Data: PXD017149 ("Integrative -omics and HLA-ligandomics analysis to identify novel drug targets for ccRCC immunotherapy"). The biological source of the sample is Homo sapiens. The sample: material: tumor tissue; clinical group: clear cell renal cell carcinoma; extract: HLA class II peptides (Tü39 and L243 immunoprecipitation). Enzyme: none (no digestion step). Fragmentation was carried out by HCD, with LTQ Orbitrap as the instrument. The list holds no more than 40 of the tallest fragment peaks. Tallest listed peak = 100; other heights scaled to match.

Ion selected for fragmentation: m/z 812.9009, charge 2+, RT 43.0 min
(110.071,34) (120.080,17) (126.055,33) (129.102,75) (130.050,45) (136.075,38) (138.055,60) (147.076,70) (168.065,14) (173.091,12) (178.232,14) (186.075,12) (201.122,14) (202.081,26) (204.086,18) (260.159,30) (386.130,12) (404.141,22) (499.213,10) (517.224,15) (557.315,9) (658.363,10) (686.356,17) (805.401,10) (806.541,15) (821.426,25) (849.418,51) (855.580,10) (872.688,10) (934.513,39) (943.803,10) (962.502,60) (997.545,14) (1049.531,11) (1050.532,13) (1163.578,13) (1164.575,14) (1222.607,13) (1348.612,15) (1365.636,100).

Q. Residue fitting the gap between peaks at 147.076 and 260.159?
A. The observed gap, 113.083, agrees with the residue mass of leucine or isoleucine (L/I), 113.084.

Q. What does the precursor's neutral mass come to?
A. That works out to 1623.787 Da: (m/z − 1.00728) × 2.

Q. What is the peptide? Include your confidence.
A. SNNRITYISNSDLQ (very high)

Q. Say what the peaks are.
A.
- 130.050: y1-17
- 136.075: imm. Y
- 147.076: y1
- 201.122: int IS
- 202.081: b2
- 260.159: y2
- 404.141: int SNSD
- 658.363: a6
- 686.356: b6
- 821.426: a7
- 849.418: b7
- 934.513: a8
- 962.502: b8
- 1049.531: b9
- 1050.532: b9 M+1
- 1163.578: b10
- 1164.575: b10 M+1
- 1348.612: b12-17
- 1365.636: b12

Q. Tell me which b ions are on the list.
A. b2, b6, b7, b8, b9, b10 and b12.

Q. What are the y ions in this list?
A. y1 and y2.